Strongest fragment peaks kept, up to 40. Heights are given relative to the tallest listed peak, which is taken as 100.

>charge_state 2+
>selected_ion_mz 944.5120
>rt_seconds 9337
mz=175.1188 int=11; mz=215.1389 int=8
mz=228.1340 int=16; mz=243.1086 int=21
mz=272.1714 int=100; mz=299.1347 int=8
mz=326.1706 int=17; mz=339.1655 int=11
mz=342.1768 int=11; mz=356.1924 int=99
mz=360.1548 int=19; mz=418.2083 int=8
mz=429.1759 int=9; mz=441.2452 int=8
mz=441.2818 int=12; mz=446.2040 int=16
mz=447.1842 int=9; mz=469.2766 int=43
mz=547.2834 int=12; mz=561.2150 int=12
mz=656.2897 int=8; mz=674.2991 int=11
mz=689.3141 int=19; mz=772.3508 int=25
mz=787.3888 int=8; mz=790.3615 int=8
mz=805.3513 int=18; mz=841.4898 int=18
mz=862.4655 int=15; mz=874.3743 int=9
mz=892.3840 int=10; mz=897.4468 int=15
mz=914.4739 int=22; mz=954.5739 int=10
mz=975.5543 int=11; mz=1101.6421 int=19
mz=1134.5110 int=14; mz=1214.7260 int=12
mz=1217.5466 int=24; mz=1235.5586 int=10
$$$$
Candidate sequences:
1. DTDTGALLFIGK[+43.0058]ILDPR (very low, 35%)
Neutral mass: 1887.009 Da
Fragment matches: 175.1188 (y1); 272.1714 (y2); 326.1706 (int. LDP); 469.2766 (y8-NH3++); 561.2150 (b6); 656.2897 (b7-H2O); 674.2991 (b7); 787.3888 (b8); 841.4898 (y7); 954.5739 (y8); 1101.6421 (y9); 1214.7260 (y10)

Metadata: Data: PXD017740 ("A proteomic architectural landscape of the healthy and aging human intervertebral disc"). Taxon: Homo sapiens. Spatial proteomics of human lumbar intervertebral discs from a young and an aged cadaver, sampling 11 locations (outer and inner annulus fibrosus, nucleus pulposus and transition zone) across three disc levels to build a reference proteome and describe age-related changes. Conditions of this sample: material: intervertebral disc; extract: 4M guanidine hydrochloride extract, tryptic peptides; fraction: high pH reversed-phase fraction 2. Digestion enzyme: trypsin. Peptides were fragmented with HCD and the spectra were recorded on Orbitrap Fusion Lumos.